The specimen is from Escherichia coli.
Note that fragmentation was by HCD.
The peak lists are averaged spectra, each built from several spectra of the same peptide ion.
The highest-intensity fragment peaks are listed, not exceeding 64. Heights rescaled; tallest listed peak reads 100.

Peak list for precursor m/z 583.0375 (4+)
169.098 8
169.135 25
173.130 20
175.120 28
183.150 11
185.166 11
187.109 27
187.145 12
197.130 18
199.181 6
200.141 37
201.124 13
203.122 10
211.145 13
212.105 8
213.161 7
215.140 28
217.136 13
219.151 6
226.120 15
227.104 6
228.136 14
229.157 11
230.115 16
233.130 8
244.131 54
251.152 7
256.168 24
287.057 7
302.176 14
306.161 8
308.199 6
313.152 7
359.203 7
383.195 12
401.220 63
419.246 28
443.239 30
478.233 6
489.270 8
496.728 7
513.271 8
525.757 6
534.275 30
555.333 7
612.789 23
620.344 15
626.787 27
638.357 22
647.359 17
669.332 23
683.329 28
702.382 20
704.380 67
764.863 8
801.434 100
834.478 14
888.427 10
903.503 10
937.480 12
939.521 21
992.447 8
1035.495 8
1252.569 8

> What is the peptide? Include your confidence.
SDKFGEGRDPYLYPGLDIMR
Reliability: 99%

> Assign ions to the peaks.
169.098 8 ?
169.135 25 ?
173.130 20 ?
175.120 28 y(1)
183.150 11 ?
185.166 11 ?
187.109 27 ?
187.145 12 ?
197.130 18 ?
199.181 6 ?
200.141 37 ?
201.124 13 ?
203.122 10 ?
211.145 13 ?
212.105 8 ?
213.161 7 ?
215.140 28 ?
217.136 13 ?
219.151 6 ?
226.120 15 ?
227.104 6 ?
228.136 14 ?
229.157 11 ?
230.115 16 ?
233.130 8 ?
244.131 54 int. DK
251.152 7 ?
256.168 24 ?
287.057 7 ?
302.176 14 ?
306.161 8 y(2)
308.199 6 ?
313.152 7 b(3)-H2O
359.203 7 ?
383.195 12 int. PGLD
401.220 63 y(7)^2+
419.246 28 y(3)
443.239 30 ?
478.233 6 b(4)
489.270 8 ?
496.728 7 b(9)^2+
513.271 8 ?
525.757 6 ?
534.275 30 y(4)
555.333 7 ?
612.789 23 ?
620.344 15 ?
626.787 27 b(11)^2+
638.357 22 ?
647.359 17 y(5)
669.332 23 ?
683.329 28 b(12)^2+
702.382 20 ?
704.380 67 y(6)
764.863 8 b(13)^2+
801.434 100 y(7)
834.478 14 ?
888.427 10 ?
903.503 10 ?
937.480 12 ?
939.521 21 ?
992.447 8 b(9)
1035.495 8 ?
1252.569 8 b(11)

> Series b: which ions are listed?
b4, b9, b11, b12 and b13.

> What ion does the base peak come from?
The m/z 801.434 peak is y(7), meaning the last 7 residues (PGLDIMR), charge 1+.

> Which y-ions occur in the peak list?
y1, y2, y3, y4, y5, y6 and y7.

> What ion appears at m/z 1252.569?
m/z 1252.569 corresponds to b(11), i.e. the first 11 residues (SDKFGEGRDPY), charge 1+.